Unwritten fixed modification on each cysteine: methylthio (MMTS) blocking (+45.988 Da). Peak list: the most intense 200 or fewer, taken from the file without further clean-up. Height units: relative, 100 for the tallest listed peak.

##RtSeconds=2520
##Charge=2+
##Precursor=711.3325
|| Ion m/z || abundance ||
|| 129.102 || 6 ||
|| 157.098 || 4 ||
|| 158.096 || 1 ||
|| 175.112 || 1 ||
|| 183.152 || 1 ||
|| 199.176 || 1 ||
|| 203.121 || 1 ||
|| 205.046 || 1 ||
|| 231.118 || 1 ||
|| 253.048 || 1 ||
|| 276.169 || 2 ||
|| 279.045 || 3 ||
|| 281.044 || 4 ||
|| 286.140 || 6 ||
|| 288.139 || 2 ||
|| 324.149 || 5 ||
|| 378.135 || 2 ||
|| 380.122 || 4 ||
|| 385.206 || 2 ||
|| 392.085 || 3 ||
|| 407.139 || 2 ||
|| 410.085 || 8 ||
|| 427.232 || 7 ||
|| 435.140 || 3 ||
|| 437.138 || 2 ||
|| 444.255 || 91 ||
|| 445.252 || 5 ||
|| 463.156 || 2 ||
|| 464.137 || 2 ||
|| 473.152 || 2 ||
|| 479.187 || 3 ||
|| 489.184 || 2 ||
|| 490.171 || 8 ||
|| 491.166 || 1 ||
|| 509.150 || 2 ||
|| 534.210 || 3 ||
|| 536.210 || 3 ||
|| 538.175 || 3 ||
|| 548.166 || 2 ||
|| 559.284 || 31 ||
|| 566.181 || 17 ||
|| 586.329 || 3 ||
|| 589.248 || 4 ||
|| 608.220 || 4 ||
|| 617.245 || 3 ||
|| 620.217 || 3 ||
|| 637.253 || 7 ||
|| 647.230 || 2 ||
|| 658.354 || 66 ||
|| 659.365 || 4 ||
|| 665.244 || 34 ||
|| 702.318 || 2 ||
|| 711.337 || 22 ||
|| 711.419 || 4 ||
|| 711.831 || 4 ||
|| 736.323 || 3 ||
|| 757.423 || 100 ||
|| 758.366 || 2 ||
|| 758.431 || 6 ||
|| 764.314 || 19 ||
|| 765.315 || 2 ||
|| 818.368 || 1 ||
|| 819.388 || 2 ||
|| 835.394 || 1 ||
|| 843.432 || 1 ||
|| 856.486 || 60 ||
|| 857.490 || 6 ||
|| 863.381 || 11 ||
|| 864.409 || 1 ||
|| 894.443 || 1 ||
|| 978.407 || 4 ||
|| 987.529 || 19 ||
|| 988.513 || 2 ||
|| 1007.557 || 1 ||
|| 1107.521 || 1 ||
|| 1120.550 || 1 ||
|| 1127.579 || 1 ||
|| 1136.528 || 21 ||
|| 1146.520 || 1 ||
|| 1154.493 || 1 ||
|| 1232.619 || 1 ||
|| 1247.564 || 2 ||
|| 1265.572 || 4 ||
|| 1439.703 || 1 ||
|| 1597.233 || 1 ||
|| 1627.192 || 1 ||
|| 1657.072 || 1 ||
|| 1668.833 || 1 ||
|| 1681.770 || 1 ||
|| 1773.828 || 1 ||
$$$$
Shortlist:
* GVECMVVVDPATR	high, 99%
Formula: C58H100N16O19S3; Matched intensity: 87%; Backbone bonds with an ion: 10 of 12; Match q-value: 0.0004; Organism: Trypanosoma brucei; Observed mass: 1420.650 Da; Order taken from the database: G1-V2, P10-A11
Peaks accounted for: 276.169 -> y2, 444.255 -> y4, 559.284 -> y5, 658.354 -> y6, 757.423 -> y7, 856.486 -> y8, 987.529 -> y9, 1136.528 -> y10, 1265.572 -> y11, 157.098 -> b2, 286.140 -> b3, 435.140 -> b4, 566.181 -> b5, 665.244 -> b6, 764.314 -> b7, 863.381 -> b8, 978.407 -> b9, 1146.520 -> b11, 1247.564 -> b12, 158.096 -> y1-NH3, 427.232 -> y4-NH3, 548.166 -> b5-H2O, 647.230 -> b6-H2O, 129.102 -> a2, 407.139 -> a4, 538.175 -> a5, 637.253 -> a6, 736.323 -> a7, 835.394 -> a8, 702.318 -> precursor-H2O++, 711.337 -> precursor++, 203.121 -> internal-MV-CO, 231.118 -> internal-MV, 253.048 -> internal-CM-CO, 279.045 -> internal-EC, 281.044 -> internal-CM, 410.085 -> internal-ECM, 479.187 -> internal-CMVV, 509.150 -> internal-VECM, 445.252 -> y4 M+1, 659.365 -> y6 M+1, 711.831 -> precursor++ M+1, 758.431 -> y7 M+1, 765.315 -> b7 M+1, 857.490 -> y8 M+1

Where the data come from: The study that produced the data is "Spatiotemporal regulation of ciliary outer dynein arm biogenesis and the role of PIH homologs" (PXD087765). The sample was obtained from Trypanosoma brucei. Experimental condition: genotype: PIH1D1 RNAi knockdown. Digestion was done with trypsin. Mass spectrometer: TripleTOF 5600.